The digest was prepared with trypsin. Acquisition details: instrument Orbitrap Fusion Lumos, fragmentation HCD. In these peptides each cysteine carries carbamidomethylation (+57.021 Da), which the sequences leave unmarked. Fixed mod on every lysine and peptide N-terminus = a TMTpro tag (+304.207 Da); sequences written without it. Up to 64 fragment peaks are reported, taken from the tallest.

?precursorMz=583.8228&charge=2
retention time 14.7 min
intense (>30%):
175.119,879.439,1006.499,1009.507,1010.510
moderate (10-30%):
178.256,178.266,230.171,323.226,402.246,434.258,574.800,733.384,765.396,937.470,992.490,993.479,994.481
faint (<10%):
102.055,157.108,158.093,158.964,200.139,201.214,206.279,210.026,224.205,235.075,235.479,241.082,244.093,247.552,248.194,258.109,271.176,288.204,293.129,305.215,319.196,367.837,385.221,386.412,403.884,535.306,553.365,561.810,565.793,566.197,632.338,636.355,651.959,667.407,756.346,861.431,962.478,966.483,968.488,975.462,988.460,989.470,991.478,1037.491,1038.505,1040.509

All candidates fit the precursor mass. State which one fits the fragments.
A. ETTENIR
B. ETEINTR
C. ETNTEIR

A, which is ETTENIR. b and y ions that find a matching peak: 10 for A, 5 for B and 7 for C.

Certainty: 0.99
Matched peaks:
Imm-E 102.055
y1-H2O 157.108
y1-NH3 158.093
y1 175.119
y2-NH3 271.176
y2 288.204
whole tag 305.215
y3-NH3 385.221
y3 402.246
b1 434.258
b2 535.306
y5 632.338
b3 636.355
y6 733.384
b4 765.396
b5-H2O 861.431
b5 879.439